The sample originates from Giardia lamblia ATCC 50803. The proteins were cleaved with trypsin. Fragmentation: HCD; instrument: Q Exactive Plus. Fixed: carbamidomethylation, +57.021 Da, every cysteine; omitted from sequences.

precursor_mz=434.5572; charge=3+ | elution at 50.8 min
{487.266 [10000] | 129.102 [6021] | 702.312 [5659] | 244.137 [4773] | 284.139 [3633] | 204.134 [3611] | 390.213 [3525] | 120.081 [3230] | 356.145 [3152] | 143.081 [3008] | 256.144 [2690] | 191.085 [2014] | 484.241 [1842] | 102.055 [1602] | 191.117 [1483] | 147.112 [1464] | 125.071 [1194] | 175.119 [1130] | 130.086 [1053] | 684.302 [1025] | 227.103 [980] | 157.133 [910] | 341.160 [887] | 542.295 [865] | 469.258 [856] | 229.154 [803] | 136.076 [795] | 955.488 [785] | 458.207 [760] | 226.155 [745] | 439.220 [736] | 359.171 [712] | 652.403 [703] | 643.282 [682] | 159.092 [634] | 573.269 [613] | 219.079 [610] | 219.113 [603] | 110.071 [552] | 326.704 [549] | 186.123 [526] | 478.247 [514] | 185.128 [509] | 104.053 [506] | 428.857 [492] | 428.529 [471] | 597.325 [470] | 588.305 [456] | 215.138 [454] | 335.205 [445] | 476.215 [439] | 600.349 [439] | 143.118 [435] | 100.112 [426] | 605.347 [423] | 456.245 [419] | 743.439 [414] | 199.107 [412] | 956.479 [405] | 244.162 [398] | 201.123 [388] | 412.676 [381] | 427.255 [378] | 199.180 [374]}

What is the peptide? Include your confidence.
#1 SMKPEEIPWGK (0.99)

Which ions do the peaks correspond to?
immonium E 102.055
immonium M 104.053
y1-H2O 129.102
y1-NH3 130.086
y1 147.112
immonium W 159.092
y2-H2O 186.123
a2 191.085
PE-CO internal 199.107
y2 204.134
b2 219.079
KP internal 226.155
PE internal 227.103
y4²⁺ 244.137
PW-CO internal 256.144
PW internal 284.139
PWG internal 341.160
PEE internal 356.145
y3 390.213
y4-H2O 469.258
y8²⁺ 478.247
KPEE internal 484.241
y4 487.266
y9²⁺ 542.295
b5 573.269
y5 600.349
b6-H2O 684.302
b6 702.312
y8 955.488

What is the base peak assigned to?
Ion: y4. m/z: 487.266. Corresponds to the last 4 residues (PWGK), charge 1+.

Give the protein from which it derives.
Glyceraldehyde-3-phosphate dehydrogenase 1 (GAP1, P53429, Giardia intestinalis), residues 78 to 88 (shared; other genes: 1).

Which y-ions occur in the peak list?
y1, y2, y3, y4, y5, y8 and y9.

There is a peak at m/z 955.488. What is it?
m/z 955.488 is due to y8, that is, the last 8 residues (PEEIPWGK), charge 1+.